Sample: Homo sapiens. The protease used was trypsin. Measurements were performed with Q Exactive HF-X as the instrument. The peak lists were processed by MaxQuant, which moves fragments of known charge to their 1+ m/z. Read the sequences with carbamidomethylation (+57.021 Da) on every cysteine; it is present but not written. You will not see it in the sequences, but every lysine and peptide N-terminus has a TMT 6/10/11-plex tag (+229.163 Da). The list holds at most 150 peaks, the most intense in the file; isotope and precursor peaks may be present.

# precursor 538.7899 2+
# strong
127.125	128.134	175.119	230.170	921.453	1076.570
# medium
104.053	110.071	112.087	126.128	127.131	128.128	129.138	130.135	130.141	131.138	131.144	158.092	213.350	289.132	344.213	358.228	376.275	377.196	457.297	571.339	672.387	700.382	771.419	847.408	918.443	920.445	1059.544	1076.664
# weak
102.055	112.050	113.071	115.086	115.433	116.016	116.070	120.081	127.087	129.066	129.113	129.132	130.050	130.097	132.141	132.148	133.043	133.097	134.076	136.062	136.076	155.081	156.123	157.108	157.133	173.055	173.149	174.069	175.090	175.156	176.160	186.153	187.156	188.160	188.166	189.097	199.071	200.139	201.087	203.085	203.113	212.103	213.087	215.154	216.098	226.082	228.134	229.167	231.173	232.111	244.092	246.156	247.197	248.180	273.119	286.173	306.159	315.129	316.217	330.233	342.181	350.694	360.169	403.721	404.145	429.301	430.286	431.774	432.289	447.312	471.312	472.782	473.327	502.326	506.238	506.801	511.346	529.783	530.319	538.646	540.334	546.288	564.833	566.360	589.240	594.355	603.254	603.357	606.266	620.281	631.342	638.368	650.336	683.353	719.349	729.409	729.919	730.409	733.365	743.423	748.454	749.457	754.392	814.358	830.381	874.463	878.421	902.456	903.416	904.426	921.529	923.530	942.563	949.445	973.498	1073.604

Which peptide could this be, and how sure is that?
1) NINEAMR (prob. 0.99)

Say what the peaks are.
[(175.119, "y1 +R"), (306.159, "y2 +M"), (377.196, "y3 +A"), (506.238, "y4 +E"), (620.281, "y5 +N"), (733.365, "y6 +I"), (344.213, "b1 +N"), (457.297, "b2 +I"), (571.339, "b3 +N"), (700.382, "b4 +E"), (771.419, "b5 +A"), (902.456, "b6 +M"), (157.108, "y1-H2O"), (158.092, "y1-NH3"), (289.132, "y2-NH3"), (360.169, "y3-NH3"), (603.254, "y5-NH3"), (683.353, "b4-NH3"), (754.392, "b5-NH3"), (316.217, "a1"), (429.301, "a2"), (672.387, "a4"), (743.423, "a5"), (874.463, "a6"), (529.783, "precursor-H2O^2"), (1076.570, "precursor"), (315.129, "int NEA"), (102.055, "imm(E)"), (104.053, "imm(M)"), (112.087, "imm(R-NH3)"), (129.113, "imm(R)"), (230.170, "cleaved tag"), (126.128, "tag reporter"), (127.125, "tag reporter"), (127.131, "tag reporter"), (128.128, "tag reporter"), (128.134, "tag reporter"), (129.132, "tag reporter"), (129.138, "tag reporter"), (130.135, "tag reporter"), (130.141, "tag reporter"), (131.138, "tag reporter"), (131.144, "tag reporter"), (132.141, "tag reporter M+1"), (132.148, "tag reporter M+1"), (231.173, "cleaved tag M+1")]

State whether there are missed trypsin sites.
No site was missed.

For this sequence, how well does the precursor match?
Theory gives m/z 538.7896; the error is then +0.5 ppm.

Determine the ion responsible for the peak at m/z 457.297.
The ion at m/z 457.297 is b2, corresponding to the first 2 residues (NI), charge 1+.